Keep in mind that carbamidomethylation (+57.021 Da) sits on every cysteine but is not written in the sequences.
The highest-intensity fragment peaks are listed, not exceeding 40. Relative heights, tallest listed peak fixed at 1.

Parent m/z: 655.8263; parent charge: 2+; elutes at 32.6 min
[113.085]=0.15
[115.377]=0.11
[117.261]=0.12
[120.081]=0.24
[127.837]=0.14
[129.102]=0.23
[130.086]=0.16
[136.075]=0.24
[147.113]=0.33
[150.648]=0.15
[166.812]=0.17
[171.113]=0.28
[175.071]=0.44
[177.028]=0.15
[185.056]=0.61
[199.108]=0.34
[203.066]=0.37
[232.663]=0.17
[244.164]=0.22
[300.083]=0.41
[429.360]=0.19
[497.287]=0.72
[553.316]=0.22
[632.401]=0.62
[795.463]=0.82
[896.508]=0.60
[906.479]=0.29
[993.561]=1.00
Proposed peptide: DSDPTYSATLLK
Est. probability: 99%
Could also be: -
Precursor error: -1.6 ppm
Matched intensity: 76%
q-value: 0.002
Neutral mass: 1309.638 Da
Fragment ions:
[113.085]=0.15 [?]
[115.377]=0.11 [?]
[117.261]=0.12 [?]
[120.081]=0.24 [?]
[127.837]=0.14 [?]
[129.102]=0.23 [y1-H2O]
[130.086]=0.16 [y1-NH3]
[136.075]=0.24 [Imm-Y]
[147.113]=0.33 [y1]
[150.648]=0.15 [?]
[166.812]=0.17 [?]
[171.113]=0.28 [internal PT-CO]
[175.071]=0.44 [a2]
[177.028]=0.15 [?]
[185.056]=0.61 [b2-H2O]
[199.108]=0.34 [internal PT]
[203.066]=0.37 [b2]
[232.663]=0.17 [?]
[244.164]=0.22 [?]
[300.083]=0.41 [b3-H2O]
[429.360]=0.19 [?]
[497.287]=0.72 [y9^2+]
[553.316]=0.22 [?]
[632.401]=0.62 [y6]
[795.463]=0.82 [y7]
[896.508]=0.60 [y8]
[906.479]=0.29 [?]
[993.561]=1.00 [y9]

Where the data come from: Taxonomy: Arabidopsis thaliana. Conditions of this sample: treatment: anti-FLAG immunoprecipitation. Digestion enzyme: trypsin. Instrument = Orbitrap Fusion Lumos; fragmentation = HCD.